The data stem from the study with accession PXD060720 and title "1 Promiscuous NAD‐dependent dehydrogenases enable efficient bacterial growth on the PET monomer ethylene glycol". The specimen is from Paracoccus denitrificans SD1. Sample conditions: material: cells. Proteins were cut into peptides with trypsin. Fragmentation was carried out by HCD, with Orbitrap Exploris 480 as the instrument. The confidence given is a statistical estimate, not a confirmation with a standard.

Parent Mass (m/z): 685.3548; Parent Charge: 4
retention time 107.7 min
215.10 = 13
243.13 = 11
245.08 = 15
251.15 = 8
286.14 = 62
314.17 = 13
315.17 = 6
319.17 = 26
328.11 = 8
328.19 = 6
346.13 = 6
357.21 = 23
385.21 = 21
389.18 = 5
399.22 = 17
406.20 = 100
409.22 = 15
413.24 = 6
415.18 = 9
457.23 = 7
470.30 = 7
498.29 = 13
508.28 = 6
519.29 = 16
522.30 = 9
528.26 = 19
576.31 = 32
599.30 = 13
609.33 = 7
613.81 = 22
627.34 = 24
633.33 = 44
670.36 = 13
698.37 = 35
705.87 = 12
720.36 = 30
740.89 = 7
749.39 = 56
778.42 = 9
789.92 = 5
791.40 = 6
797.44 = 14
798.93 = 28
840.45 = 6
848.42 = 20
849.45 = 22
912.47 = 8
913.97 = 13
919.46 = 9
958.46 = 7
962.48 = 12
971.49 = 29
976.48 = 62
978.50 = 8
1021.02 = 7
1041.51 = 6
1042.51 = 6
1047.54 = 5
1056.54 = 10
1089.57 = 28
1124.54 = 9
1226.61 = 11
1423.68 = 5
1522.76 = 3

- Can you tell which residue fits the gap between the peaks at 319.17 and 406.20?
  Subtraction gives 87.03, which matches the residue mass of serine (S) (87.03).

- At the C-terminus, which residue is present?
  R = arginine.

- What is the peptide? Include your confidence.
  VADVLEAVDETVSALHIGAGASGGISGSR
Probability: 99%

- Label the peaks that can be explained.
  215.10	DV internal
243.13	LE internal
245.08	DE internal
251.15	LH internal
286.14	b(3)
314.17	LEA internal
319.17	y(3)
328.11	DET-18 internal
328.19	DVL internal
346.13	DET internal
357.21	a(4)
385.21	b(4)
389.18	y(4)-17
399.22	ADVL internal
406.20	y(4)
409.22	SALH internal
413.24	VLEA internal
415.18	EAVD internal
470.30	a(5)
498.29	b(5)
519.29	y(5)
576.31	y(6)
613.81	y(14)^2
627.34	b(6)
633.33	y(7)
670.36	y(15)^2
698.37	b(7)
705.87	y(16)^2
720.36	y(8)
749.39	y(17)^2
789.92	y(18)-18^2
791.40	y(9)
797.44	b(8)
798.93	y(18)^2
840.45	y(19)-18^2
848.42	y(10)
849.45	y(19)^2
912.47	b(9)
913.97	y(20)^2
919.46	y(11)
958.46	y(12)-18
962.48	y(21)-18^2
971.49	y(21)^2
976.48	y(12)
1021.02	y(22)^2
1041.51	b(10)
1042.51	b(10) M+1
1047.54	y(23)-18^2
1056.54	y(23)^2
1089.57	y(13)
1124.54	b(11)-18

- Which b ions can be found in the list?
  b3, b4, b5, b6, b7, b8, b9 and b10.

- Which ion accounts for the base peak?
  That peak, m/z 406.20, is y(4): the last 4 residues (SGSR), charge 1+.